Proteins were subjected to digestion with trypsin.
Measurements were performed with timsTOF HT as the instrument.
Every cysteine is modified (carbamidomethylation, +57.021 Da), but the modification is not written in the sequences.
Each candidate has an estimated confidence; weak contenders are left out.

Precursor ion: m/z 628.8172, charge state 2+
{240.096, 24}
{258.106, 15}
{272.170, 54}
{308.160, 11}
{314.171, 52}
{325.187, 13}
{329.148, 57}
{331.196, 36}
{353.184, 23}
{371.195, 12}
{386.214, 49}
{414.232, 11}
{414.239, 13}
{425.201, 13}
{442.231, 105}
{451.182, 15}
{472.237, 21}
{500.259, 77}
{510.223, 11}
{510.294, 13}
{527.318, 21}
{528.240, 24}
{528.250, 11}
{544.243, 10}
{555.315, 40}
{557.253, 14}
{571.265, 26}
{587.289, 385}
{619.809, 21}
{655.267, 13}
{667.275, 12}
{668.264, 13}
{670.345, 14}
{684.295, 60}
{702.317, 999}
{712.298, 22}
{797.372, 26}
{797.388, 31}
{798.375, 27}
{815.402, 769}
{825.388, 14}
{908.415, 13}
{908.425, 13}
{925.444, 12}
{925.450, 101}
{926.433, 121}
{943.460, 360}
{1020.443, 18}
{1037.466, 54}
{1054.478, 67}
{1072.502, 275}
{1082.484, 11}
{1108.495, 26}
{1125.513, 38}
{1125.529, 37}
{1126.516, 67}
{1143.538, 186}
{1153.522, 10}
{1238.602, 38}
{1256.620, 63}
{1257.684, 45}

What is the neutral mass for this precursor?
The calculation (m/z − 1.00728) × 2 returns 1255.620 Da.

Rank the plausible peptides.
IAEQLDSNNPR, probability 0.99

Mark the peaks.
  272.170 y2
  386.214 y3
  500.259 y4
  587.289 y5
  702.317 y6
  815.402 y7
  943.460 y8
  472.237 y8^2
  1072.502 y9
  1143.538 y10
  314.171 b3
  442.231 b4
  555.315 b5
  670.345 b6
  797.388 y7-H2O
  798.375 y7-NH3
  925.450 y8-H2O
  926.433 y8-NH3
  528.240 y9-NH3^2
  1125.529 y10-H2O
  1126.516 y10-NH3
  425.201 b4-NH3
  414.232 a4
  527.318 a5
  619.809 precursor-H2O^2
  1256.620 precursor
  329.148 int. AEQ
  353.184 int. EQL-H2O
  371.195 int. EQL

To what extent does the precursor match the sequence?
The error is +3.3 ppm, given a calculated m/z of 628.8151.